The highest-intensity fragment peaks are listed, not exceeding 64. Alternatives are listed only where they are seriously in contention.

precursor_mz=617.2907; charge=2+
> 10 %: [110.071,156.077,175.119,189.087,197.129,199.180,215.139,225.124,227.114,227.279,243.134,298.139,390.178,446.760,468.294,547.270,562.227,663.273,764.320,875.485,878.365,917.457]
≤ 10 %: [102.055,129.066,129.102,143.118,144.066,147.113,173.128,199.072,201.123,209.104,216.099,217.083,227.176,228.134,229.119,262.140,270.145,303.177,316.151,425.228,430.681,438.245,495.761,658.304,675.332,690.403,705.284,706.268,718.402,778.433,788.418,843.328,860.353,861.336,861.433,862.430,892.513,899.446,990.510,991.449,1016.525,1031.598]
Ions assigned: 156.077 [y1 +H] | 227.114 [y2 +A] | 390.178 [y3 +Y] | 562.227 [y5 +GD] | 663.273 [y6 +T] | 764.320 [y7 +T] | 878.365 [y8 +N] | 991.449 [y9 +I] | 243.134 [b2 +EL] | 209.104 [y2-H2O] | 860.353 [y8-H2O] | 861.336 [y8-NH3] | 430.681 [y8-H2O²⁺] | 225.124 [b2-H2O] | 102.055 [a1] | 215.139 [a2] | 199.180 [int LI-CO] | 216.099 [int NT] | 227.176 [int LI] | 228.134 [int IN] | 110.071 [Imm-H]
Proposed peptide: ELINTTGDYAH (99%)
Modifications: none
Elemental formula: C53H80N14O20
Share of listed intensity explained: 50%
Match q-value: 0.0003
Measured neutral mass: 1232.567 Da
Cleavage: one end was not made by the enzyme
Stretches of unproven order: E1-L2, G7-D8

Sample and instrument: Protein digestion was performed with trypsin. Tandem mass spectra were obtained by HCD.